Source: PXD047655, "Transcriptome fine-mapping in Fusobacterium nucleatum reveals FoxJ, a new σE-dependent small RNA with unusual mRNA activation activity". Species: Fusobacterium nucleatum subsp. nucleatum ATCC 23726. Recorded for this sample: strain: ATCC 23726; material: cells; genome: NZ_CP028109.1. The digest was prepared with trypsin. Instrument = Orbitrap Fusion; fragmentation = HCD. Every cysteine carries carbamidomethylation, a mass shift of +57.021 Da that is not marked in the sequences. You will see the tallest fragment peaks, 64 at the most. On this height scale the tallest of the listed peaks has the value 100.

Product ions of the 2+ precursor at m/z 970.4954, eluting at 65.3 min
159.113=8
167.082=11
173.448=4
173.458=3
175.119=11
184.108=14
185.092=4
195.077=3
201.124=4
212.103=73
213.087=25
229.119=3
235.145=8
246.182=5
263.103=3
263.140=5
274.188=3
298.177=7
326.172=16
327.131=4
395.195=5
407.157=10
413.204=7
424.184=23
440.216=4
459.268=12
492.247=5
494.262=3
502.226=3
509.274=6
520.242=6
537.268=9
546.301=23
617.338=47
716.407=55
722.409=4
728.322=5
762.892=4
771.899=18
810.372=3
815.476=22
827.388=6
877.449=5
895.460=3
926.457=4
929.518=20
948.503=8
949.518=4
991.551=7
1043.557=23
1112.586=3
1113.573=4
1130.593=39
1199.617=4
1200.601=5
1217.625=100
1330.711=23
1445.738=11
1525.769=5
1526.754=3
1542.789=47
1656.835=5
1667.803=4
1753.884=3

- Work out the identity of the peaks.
  - y1 +R, 175.119
- y2 +V, 274.188
- y4 +GQ, 459.268
- y5 +S, 546.301
- y6 +A, 617.338
- y7 +V, 716.407
- y8 +V, 815.476
- y9 +N, 929.518
- y10 +N, 1043.557
- y11 +S, 1130.593
- y12 +S, 1217.625
- y13 +I, 1330.711
- y14 +D, 1445.738
- y15 +P, 1542.789
- y15(2+), 771.899
- y16 +N, 1656.835
- y17 +P, 1753.884
- y17(2+), 877.449
- y11-H2O, 1112.586
- y11-NH3, 1113.573
- y12-H2O, 1199.617
- y12-NH3, 1200.601
- y15-NH3, 1525.769
- y15-H2O(2+), 762.892
- a2, 159.113
- int PN-CO, 184.108
- int PD-CO, 185.092
- int IS, 201.124
- int PN, 212.103
- int PD, 213.087
- int DI, 229.119
- int PDI, 326.172
- int NPD, 327.131
- int PDIS, 413.204
- int PNPD, 424.184
- int NPDI, 440.216
- int PNPDI, 537.268

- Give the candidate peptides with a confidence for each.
  SVPNPDISSNNVVASGQVR
Reliability: confident

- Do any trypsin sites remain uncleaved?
  No missed sites.

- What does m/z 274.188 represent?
  The ion at m/z 274.188 is y2, corresponding to the last 2 residues (VR), charge 1+.

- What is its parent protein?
  Uncharacterized protein (HMPREF0397_0562, D5RBH7), residues 50 to 68.

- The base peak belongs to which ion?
  You are looking at y12 at m/z 1217.625, which corresponds to the last 12 residues (SSNNVVASGQVR), charge 1+.